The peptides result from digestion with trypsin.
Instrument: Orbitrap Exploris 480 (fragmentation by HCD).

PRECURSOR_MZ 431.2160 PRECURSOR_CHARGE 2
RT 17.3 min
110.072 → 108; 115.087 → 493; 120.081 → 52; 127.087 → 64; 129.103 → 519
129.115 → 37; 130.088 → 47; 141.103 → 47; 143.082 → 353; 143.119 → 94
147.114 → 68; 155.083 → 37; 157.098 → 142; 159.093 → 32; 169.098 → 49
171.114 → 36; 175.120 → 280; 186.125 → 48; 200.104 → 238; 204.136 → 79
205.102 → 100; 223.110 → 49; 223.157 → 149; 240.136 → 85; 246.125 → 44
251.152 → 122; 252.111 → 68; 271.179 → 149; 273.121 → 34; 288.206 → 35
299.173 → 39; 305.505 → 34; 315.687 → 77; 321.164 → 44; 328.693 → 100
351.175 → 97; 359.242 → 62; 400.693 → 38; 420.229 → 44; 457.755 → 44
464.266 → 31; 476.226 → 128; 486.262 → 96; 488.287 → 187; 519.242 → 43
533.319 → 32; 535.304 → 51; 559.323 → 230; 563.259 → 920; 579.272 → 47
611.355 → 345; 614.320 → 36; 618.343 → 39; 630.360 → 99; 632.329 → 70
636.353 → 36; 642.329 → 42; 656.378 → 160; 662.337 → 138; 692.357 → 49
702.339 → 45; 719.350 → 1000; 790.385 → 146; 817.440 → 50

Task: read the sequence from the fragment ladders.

At charge 2+, a precursor m/z of 431.2160 gives a neutral mass of 860.417 Da.

y ions read from the C-terminal end; the starting point is water plus a proton (19.018):
y1 175.120: +156.102 = R
y3 476.226: +301.106 = possibly D + W
y4 563.259: +87.033 = S
y5 662.337: +99.078 = V
y6 719.350: +57.013 = G
y7 790.385: +71.035 = A
The last y ion falls 71.04 short of MH+, which corresponds to A

b ladder (N-terminus first), start = proton (1.007):
b2 143.082: +142.075 = a gap consistent with A + A
b3 200.104: +57.022 = G
b4 299.173: +99.069 = V

Sequence with mass gaps: AAGVS{301.106}R.

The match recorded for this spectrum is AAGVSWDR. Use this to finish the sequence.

WD weighs 301.106, for the gap of 301.106.
Calculated mass 860.414 Da; observed 860.417 Da.

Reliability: 0.99
Ions assigned: 115.09: a2 | 129.10: int. GV-CO | 129.12: R immonium | 143.08: b2 | 157.10: int. GV | 159.09: W immonium | 175.12: y1 | 200.10: b3 | 271.18: a4 | 273.12: y2-NH3 | 299.17: b4 | 351.18: y6-H2O^2 | 476.23: y3 | 563.26: y4 | 662.34: y5 | 719.35: y6 | 790.39: y7
Looks chimeric with: GGHVLATPAEAIR, 3+, precursor 431.24. Ions: 252.11: b3 | 288.21: y2 | 359.24: y3 | 464.27: b5 | 488.29: y4 | 535.30: b6 | 559.32: y5 | 636.35: b7 | 656.38: y6